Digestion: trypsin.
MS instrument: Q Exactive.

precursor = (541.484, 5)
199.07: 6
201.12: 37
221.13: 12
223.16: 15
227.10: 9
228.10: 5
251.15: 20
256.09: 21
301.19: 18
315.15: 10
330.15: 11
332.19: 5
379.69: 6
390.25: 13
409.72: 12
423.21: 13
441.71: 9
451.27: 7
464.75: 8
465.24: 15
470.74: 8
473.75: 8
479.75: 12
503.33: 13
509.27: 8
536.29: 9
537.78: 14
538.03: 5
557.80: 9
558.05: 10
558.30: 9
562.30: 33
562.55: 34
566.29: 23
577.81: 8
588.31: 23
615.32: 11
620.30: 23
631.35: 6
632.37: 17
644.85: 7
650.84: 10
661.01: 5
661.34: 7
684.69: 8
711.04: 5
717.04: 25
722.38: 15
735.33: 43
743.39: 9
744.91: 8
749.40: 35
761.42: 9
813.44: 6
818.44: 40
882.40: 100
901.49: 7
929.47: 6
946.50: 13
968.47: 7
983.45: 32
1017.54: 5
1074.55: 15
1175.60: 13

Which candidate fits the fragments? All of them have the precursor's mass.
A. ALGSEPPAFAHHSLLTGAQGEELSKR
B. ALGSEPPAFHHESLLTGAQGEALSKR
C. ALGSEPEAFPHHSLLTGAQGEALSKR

The answer is A, ALGSEPPAFAHHSLLTGAQGEELSKR. b and y ion matches: 21 for A, 7 for B and 5 for C.

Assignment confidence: firm, 99%
Peak annotations:
390.25,y3+
503.33,y4+
632.37,y5+
761.42,y6+
818.44,y7+
409.72,y7++
946.50,y8+
473.75,y8++
1017.54,y9+
509.27,y9++
1074.55,y10+
537.78,y10++
1175.60,y11+
588.31,y11++
644.85,y12++
744.91,y14++
813.44,y15++
661.01,y18+++
684.69,y19+++
717.04,y20+++
749.40,y21+++
929.47,y8-NH3+
464.75,y8-H2O++
465.24,y8-NH3++
451.27,int(HSLL)
661.34,y18+++ isotope
Further peaks fit a co-eluting peptide: VTFDGFDGPK, charge 2, m/z 541.76; its peaks: b2+ 201.12, y3+ 301.19, y6+ 620.30, y7+ 735.33, y8+ 882.40, y9+ 983.45